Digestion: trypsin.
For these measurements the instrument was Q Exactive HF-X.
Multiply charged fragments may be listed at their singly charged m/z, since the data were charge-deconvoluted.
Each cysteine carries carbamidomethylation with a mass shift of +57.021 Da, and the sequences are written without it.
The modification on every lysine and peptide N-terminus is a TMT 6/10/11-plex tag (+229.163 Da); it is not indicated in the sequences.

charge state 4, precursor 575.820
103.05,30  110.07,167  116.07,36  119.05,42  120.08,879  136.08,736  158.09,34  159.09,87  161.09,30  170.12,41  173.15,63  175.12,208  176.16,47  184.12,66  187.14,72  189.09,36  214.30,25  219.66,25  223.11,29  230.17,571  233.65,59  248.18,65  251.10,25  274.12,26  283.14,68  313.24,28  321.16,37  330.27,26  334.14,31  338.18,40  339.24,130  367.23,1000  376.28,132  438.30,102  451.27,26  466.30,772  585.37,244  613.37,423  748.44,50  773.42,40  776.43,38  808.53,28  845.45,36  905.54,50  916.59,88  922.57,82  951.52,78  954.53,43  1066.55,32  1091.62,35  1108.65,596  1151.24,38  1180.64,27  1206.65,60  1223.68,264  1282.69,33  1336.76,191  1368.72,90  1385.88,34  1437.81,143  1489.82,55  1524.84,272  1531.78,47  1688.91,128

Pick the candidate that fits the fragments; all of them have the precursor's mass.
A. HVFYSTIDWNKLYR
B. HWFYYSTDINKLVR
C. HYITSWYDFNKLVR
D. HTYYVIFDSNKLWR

Choice A (HVFYSTIDWNKLYR). b and y ions that find a matching peak: 16 for A, 4 for B, 3 for C and 3 for D.

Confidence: 99%
Matched peaks: y(1) +R = 175.12; y(2) +Y = 338.18; y(3) +L = 451.27; y(4) +K = 808.53; y(5) +N = 922.57; y(6) +W = 1108.65; y(7) +D = 1223.68; y(8) +I = 1336.76; y(9) +T = 1437.81; y(10) +S = 1524.84; b(1) +H = 367.23; b(1)^2+ = 184.12; b(2) +V = 466.30; b(2)^2+ = 233.65; b(3) +F = 613.37; b(4) +Y = 776.43; y(1)-17 = 158.09; y(2)-17 = 321.16; y(5)-17 = 905.54; y(6)-17 = 1091.62; y(7)-17 = 1206.65; b(5)-18 = 845.45; a(1) = 339.24; a(2) = 438.30; a(3) = 585.37; a(4) = 748.44; internal ST-28 = 161.09; internal ST = 189.09; internal YS-28 = 223.11; internal YS = 251.10; internal DWNK = 773.42; immonium H = 110.07; immonium F = 120.08; immonium Y = 136.08; immonium W = 159.09; tag ion = 230.17